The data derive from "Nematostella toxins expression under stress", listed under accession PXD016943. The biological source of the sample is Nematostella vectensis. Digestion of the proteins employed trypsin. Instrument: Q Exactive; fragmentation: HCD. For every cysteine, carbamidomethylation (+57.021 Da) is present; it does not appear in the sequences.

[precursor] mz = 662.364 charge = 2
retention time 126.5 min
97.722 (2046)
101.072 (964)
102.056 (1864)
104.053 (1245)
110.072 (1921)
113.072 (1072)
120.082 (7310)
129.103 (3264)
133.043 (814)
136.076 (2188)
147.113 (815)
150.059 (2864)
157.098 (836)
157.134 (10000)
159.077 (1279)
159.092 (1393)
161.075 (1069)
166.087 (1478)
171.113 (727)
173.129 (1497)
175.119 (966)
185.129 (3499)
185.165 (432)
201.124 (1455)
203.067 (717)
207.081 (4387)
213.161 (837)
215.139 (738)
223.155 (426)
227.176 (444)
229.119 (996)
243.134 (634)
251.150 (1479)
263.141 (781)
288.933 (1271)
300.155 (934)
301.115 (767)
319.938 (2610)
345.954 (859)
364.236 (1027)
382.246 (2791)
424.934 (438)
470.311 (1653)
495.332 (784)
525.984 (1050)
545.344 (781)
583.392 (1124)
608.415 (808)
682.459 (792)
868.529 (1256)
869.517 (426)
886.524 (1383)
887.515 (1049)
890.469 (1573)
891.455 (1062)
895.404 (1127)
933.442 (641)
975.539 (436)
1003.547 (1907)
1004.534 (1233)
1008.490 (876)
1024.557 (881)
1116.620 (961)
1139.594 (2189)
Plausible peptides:
- AIDSDDVIIHLI (confidence 75%)
- anything else (confidence 25%)
Measured neutral mass: 1322.713 Da
What each peak is:
mz,ion
110.072,Imm-H
157.134,a2
185.129,b2
227.176,y2-H2O
300.155,b3
364.236,y3-H2O
382.246,y3
495.332,y4
608.415,y5
1024.557,y9
1139.594,y10